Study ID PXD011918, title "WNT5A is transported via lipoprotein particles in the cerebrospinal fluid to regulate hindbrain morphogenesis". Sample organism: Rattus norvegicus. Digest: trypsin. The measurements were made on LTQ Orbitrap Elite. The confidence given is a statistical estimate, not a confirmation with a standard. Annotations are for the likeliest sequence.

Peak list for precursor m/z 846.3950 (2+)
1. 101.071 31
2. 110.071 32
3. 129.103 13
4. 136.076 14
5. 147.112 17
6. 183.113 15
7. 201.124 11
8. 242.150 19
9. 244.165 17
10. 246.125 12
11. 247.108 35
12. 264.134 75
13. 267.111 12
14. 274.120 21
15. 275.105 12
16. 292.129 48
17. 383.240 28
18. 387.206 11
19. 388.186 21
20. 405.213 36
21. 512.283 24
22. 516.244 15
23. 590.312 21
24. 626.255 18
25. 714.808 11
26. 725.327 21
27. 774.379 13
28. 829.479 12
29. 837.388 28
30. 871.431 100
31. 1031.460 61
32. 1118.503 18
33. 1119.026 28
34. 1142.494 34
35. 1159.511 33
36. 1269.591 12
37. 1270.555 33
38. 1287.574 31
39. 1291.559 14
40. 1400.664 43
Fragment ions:
147.112  y1 +K
383.240  y3 +HV
512.283  y4 +E
774.379  y6 +FD
871.431  y7 +P
1031.460  y8 +C[Carbamidomethyl]
1159.511  y9 +Q
1287.574  y10 +Q
1400.664  y11 +L
292.129  b2 +QY
405.213  b3 +L
129.103  y1-H2O
1142.494  y9-NH3
1270.555  y10-NH3
274.120  b2-H2O
275.105  b2-NH3
387.206  b3-H2O
388.186  b3-NH3
714.808  b11-H2O++
101.071  a1
264.134  a2
837.388  precursor-H2O++
242.150  int. LQ
267.111  int. EH
626.255  int. PFDEH
725.327  int. PFDEHV
110.071  Imm-H
136.076  Imm-Y
Likeliest peptide: QYLQQC[Carbamidomethyl]PFDEHVK
Probability: 99%
Modifications: carbamidomethylation on C6 | Theoretical neutral mass: 1690.7773 Da | Precursor error: -1.1 ppm | Share of listed intensity explained: 80% | Cleavages seen: 9 of 12 | Source protein: Albumin (ALB, P02769) | Position in protein: 53-65 | Protein's organism: Bos taurus | Precursor neutral mass: 1690.775 Da | Cleavage: one end was not made by the enzyme